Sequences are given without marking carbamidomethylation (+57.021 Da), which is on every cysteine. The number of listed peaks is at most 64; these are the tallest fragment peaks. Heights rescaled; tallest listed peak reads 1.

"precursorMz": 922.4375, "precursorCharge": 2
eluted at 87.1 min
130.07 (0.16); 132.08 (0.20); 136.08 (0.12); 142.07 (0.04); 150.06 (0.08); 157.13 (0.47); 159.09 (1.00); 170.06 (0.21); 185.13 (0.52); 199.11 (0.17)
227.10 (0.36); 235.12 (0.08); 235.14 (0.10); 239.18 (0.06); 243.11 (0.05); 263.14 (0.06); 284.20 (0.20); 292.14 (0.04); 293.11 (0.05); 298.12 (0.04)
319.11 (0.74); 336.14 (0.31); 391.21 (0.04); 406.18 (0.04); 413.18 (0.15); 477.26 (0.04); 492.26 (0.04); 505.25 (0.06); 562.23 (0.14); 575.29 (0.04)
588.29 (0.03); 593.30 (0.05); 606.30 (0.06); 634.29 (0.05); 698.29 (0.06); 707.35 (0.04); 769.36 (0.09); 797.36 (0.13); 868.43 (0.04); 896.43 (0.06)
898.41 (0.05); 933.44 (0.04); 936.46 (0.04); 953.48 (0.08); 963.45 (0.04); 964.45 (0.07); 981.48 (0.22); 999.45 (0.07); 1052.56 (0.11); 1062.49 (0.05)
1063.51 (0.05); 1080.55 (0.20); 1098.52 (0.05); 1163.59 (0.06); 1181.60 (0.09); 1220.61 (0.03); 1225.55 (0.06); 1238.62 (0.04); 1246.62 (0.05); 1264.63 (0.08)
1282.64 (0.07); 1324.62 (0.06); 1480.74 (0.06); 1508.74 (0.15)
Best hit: AIVYENGPHVTTPEWM (confident, 99%)
PTMs: none
Error: -0.3 ppm
Matched intensity: 64%
Backbone bonds with an ion: 8 of 15
Protein: Aerobic glycerol-3-phosphate dehydrogenase (glpD, Q99UH2)
Location: 88-103
Species: Staphylococcus aureus
Termini: one end was not made by the enzyme
Residues whose order the peaks leave open: A1-I2, Y4-H9, P13-E14
Fragment assignments:
150.06: y(1)
336.14: y(2)
562.23: y(4)
185.13: b(2)
284.20: b(3)
981.48: b(9)
1080.55: b(10)
1181.60: b(11)
1282.64: b(12)
1508.74: b(14)
964.45: b(9)-NH3
1063.51: b(10)-NH3
1163.59: b(11)-H2O
1264.63: b(12)-H2O
157.13: a(2)
953.48: a(9)
1052.56: a(10)
1480.74: a(14)
199.11: int. TP
227.10: int. PE
235.12: int. PH
235.14: int. VY-CO
263.14: int. VY
292.14: int. GPH
293.11: int. YE
391.21: int. GPHV
406.18: int. NGPH
413.18: int. PEW
136.08: immonium Y
159.09: immonium W

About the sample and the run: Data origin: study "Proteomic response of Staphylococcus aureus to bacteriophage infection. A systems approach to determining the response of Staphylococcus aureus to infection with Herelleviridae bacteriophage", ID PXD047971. This sample is of Staphylococcus aureus origin. Sample details: strain: SA191REV (sequence type 239); material: cells; medium: LB. The digest was prepared with trypsin. The experiment used Q Exactive HF as its mass spectrometer.